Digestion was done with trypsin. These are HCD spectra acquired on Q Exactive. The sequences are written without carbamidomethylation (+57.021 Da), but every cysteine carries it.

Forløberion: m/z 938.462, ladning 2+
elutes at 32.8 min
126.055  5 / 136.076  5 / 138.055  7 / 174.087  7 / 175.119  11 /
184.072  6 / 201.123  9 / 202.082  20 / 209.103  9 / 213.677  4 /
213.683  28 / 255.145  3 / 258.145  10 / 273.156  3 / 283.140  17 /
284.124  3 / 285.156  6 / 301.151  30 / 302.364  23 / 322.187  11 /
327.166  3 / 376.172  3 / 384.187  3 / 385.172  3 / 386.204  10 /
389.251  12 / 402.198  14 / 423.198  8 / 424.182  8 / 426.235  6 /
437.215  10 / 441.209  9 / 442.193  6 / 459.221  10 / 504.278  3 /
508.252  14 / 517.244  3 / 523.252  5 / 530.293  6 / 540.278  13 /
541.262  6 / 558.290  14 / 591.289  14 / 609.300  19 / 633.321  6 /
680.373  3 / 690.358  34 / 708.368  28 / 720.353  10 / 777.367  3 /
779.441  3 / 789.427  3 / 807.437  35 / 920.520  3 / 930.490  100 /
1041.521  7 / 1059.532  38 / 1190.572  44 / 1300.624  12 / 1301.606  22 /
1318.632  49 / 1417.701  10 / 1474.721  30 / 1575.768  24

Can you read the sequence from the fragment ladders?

At charge 2+, a precursor m/z of 938.462 gives a neutral mass of 1874.909 Da.

y ladder as read from the C-terminus, with water plus a proton (19.018) as the base:
y1 175.119: +156.101 = R
y3 389.251: +214.132 = a gap consistent with L/I + T
y4 504.278: +115.027 = D
y5 633.321: +129.043 = E
y6 720.353: +87.032 = S
y8 930.490: +210.137 = a gap consistent with L/I + P
y9 1059.532: +129.042 = E
y10 1190.572: +131.040 = M
y11 1318.632: +128.060 = Q
y12 1417.701: +99.069 = V
y13 1474.721: +57.020 = G
y14 1575.768: +101.047 = T
Last y -> MH+ (whole peptide): 300.15 = an open gap

b series from the N-terminal end, starting value H+ (1.007):
b2 202.082: +201.075 = a gap consistent with N + S
b3 301.151: +99.069 = V
b4 402.198: +101.047 = T
b5 459.221: +57.023 = G
b6 558.290: +99.069 = V

Partial sequence: <gap 201.075>VTGVQME<gap 210.137>SED<gap 214.132>R.

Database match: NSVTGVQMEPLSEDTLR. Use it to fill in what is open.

NS weighs 201.075, for the gap of 201.075.
PL weighs 210.137, for the gap of 210.137.
TL weighs 214.132, for the gap of 214.132.
Total: 1874.904 Da calculated, 1874.909 Da from the precursor.

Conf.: confident
Assigned peaks: a2 (174.087), y1 (175.119), b2-H2O (184.072), int VT (201.123), b2 (202.082), int VTG (258.145), a3 (273.156), b3-H2O (283.140), b3-NH3 (284.124), int GVQ (285.156), b3 (301.151), b4-H2O (384.187), b4-NH3 (385.172), int TGVQ (386.204), y3 (389.251), b4 (402.198), b5-H2O (441.209), b5-NH3 (442.193), b5 (459.221), y4 (504.278), a6 (530.293), b6-H2O (540.278), b6-NH3 (541.262), b6 (558.290), y5 (633.321), y6 (720.353), y8 (930.490), y9-H2O (1041.521), y9 (1059.532), y10 (1190.572), y11-H2O (1300.624), y11-NH3 (1301.606), y11 (1318.632), y12 (1417.701), y13 (1474.721), y14 (1575.768)